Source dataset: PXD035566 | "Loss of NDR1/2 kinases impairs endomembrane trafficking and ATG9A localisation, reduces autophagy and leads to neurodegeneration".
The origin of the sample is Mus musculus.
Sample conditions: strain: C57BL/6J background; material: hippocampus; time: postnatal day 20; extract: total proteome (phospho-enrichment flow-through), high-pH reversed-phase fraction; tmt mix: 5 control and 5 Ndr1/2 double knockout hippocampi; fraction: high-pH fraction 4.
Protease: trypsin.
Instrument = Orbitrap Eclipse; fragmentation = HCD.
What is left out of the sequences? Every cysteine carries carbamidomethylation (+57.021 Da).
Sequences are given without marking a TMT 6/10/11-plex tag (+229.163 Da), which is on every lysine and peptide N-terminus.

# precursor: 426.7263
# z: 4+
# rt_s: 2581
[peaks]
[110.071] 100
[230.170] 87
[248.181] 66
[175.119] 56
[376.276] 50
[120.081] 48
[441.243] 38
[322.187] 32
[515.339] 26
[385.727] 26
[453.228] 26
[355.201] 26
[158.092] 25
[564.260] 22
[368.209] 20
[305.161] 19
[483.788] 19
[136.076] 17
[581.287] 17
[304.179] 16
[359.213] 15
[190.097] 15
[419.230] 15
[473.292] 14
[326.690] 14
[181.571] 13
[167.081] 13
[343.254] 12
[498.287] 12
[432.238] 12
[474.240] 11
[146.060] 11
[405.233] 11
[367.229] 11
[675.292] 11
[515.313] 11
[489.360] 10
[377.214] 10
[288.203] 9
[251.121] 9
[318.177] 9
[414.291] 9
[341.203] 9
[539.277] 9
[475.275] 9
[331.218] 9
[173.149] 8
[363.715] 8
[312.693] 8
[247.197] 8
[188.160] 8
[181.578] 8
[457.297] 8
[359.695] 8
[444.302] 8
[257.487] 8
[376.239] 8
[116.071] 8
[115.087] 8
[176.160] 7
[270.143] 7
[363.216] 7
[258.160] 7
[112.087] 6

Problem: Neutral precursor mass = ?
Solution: Take the m/z, subtract 1.00728, multiply what remains by 4, and you get 1702.876 Da.

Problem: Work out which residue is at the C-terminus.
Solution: Arginine (R).

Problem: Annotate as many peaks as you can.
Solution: 110.071 [H immonium], 230.170 [cleaved tag], 175.119 [y1], 120.081 [F immonium], 441.243 [b5++], 322.187 [y2], 453.228 [y3], 158.092 [y1-NH3], 564.260 [y4-NH3], 368.209 [b4-H2O++], 305.161 [y2-NH3], 581.287 [y4], 304.179 [y2-H2O], 359.213 [b1], 326.690 [b3++], 498.287 [b2-NH3], 432.238 [b5-H2O++], 515.313 [b2], 377.214 [b4++], 318.177 [b3-NH3++], 331.218 [a1], 258.160 [b2++], 112.087 [R-NH3 immonium]

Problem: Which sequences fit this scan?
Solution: ERHTQLEQMFR [0.99]